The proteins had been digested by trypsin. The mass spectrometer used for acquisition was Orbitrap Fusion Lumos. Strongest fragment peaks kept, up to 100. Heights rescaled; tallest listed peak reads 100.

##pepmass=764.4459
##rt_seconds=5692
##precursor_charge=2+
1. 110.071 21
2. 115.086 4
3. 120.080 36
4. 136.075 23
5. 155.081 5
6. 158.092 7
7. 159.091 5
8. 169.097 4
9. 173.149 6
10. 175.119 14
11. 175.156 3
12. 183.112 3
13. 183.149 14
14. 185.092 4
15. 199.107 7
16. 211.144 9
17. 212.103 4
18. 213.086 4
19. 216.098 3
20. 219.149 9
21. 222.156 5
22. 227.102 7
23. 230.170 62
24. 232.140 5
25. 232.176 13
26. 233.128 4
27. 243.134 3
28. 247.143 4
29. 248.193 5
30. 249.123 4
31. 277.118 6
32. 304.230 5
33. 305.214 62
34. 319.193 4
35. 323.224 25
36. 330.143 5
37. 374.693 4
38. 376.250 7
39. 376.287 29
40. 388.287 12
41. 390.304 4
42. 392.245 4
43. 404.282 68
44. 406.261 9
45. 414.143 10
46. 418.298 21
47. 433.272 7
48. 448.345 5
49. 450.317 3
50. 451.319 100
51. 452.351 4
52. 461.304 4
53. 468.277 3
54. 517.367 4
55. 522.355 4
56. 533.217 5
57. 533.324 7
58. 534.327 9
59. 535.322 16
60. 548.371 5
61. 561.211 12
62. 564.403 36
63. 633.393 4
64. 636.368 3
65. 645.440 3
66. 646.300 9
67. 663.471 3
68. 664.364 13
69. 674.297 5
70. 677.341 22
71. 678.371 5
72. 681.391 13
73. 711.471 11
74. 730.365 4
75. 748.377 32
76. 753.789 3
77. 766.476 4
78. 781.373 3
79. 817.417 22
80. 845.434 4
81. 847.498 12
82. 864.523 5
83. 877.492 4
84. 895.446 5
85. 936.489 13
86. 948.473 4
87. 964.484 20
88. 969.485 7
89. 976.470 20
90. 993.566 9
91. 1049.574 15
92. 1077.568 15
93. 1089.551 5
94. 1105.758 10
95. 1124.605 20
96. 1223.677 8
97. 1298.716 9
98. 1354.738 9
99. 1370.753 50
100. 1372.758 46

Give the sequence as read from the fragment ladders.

The precursor at m/z 764.4459, charge 2+, has a neutral mass of 1526.877 Da.

Starting from water plus a proton (19.018), the y series reads from the C-terminus:
y1 451.319: +432.301 = K(+304.21)
y2 564.403: +113.084 = L/I
y3 711.471: +147.068 = F
y4 864.523: +153.052 = H(+15.99)
y5 993.566: +129.043 = E
y6 1124.605: +131.039 = M
From: last y ion; to: whole peptide (MH+); difference: 403.28 = V with the terminal +304.21

Start at 1.007 (a proton) and follow the b series from the N-terminus:
b1 404.282: +403.275 = V with the terminal +304.21
b2 535.322: +131.040 = M
b3 664.364: +129.042 = E
b4 817.417: +153.053 = H(+15.99)
b5 964.484: +147.067 = F
b6 1077.568: +113.084 = L/I
Mass difference, last b ion to MH+ minus H2O: 432.31 = K(+304.21)

The spectrum matches [TMTpro]-VMEH[Oxidation]FIK[TMTpro], whose calculated mass is 1526.878 Da. The ladders do not distinguish L from I.

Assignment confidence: 90%
Labelled peaks:
m/z 451.319: y1
m/z 404.282: b1
m/z 305.214: cleaved tag
m/z 120.080: imm(F)
m/z 564.403: y2
m/z 376.287: a1
m/z 817.417: b4
m/z 110.071: imm(H)
m/z 964.484: b5
m/z 1124.605: y6
m/z 535.322: b2
m/z 1077.568: b6
m/z 1049.574: a6
m/z 664.364: b3
m/z 936.489: a5
m/z 847.498: y4-NH3
m/z 561.211: internal MEH[Oxidation]F
m/z 711.471: y3
m/z 414.143: internal MEH[Oxidation]
m/z 993.566: y5
m/z 864.523: y4
m/z 636.368: a3